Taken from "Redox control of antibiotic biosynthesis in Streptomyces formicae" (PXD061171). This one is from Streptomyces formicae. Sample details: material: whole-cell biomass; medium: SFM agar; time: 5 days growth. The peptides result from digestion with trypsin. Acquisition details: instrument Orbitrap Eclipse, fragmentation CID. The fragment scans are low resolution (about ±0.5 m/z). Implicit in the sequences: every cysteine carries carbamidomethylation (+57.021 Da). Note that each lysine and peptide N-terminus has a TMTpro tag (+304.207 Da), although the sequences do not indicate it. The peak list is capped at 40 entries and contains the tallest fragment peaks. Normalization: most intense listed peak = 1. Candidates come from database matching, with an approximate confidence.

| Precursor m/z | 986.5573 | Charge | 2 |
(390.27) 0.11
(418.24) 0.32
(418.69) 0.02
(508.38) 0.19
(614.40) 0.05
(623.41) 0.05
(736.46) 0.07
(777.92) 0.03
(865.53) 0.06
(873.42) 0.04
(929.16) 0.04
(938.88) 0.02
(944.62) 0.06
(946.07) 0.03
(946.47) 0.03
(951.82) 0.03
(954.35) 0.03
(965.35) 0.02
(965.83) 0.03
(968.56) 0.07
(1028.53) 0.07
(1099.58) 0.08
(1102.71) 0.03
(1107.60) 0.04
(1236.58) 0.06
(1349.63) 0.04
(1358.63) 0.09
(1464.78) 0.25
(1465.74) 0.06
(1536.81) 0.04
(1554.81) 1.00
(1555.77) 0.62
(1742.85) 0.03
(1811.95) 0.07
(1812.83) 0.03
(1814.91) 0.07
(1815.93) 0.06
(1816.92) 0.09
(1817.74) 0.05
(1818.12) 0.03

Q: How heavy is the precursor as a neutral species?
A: Subtract 1.00728 from the m/z and multiply the result by 2: 1971.100 Da.

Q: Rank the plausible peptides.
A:
1. IPVCVAYEIDGK - 99%

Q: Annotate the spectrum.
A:
* 508.38 = y2
* 623.41 = y3
* 736.46 = y4
* 865.53 = y5
* 1028.53 = y6
* 1099.58 = y7
* 1358.63 = y9
* 1554.81 = y11
* 777.92 = y11++
* 418.24 = b1
* 614.40 = b3
* 873.42 = b5
* 944.62 = b6
* 1107.60 = b7
* 1236.58 = b8
* 1349.63 = b9
* 1464.78 = b10
* 1536.81 = y11-H2O
* 390.27 = a1
* 1465.74 = b10 M+1
* 1555.77 = y11 M+1

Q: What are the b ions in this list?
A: b1, b3, b5, b6, b7, b8, b9 and b10.